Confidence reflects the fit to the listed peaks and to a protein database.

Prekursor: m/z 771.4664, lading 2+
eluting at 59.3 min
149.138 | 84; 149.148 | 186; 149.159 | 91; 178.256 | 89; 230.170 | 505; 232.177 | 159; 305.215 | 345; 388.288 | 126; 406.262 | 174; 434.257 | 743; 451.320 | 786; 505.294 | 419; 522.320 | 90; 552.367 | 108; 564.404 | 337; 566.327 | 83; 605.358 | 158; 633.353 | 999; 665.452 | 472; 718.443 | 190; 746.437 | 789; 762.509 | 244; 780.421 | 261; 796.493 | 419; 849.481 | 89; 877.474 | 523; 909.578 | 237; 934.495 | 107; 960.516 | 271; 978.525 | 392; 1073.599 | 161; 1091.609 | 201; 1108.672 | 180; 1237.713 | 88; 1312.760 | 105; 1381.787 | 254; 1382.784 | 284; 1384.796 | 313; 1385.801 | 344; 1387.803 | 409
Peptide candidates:
- [TMTpro]-EAQLMTLK[TMTpro] - 99%
Modifications: a TMTpro tag on the N-terminus and a TMTpro tag on K8 | Chemical formula: C56[13C]14H122N12[15N]4O19S | Calculated mass: 1540.9144 Da | Precursor error: +2.5 ppm | Cleavages seen: 7 of 7 | From protein: Glycerol-3-phosphate dehydrogenase, mitochondrial (Gpd2, Q64521) | Neutral mass: 1540.918 Da | Order not fixed by the main ion series: none
Fragment ions:
* 305.215 = whole tag
* 406.262 = a1
* 434.257 = b1
* 451.320 = y1
* 505.294 = b2
* 564.404 = y2
* 605.358 = a3
* 633.353 = b3
* 665.452 = y3
* 718.443 = a4
* 746.437 = b4
* 796.493 = y4
* 849.481 = a5
* 877.474 = b5
* 909.578 = y5
* 960.516 = b6-18
* 978.525 = b6
* 1073.599 = b7-18
* 1091.609 = b7
* 1108.672 = y7

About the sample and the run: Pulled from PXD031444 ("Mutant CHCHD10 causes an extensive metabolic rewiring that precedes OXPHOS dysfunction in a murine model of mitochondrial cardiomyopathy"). The sample was sourced from Mus musculus. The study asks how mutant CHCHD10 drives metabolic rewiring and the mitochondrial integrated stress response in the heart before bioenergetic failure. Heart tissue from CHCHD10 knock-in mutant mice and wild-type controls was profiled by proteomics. Cleaved with trypsin. Instrument: Orbitrap Fusion Lumos; fragmentation: HCD.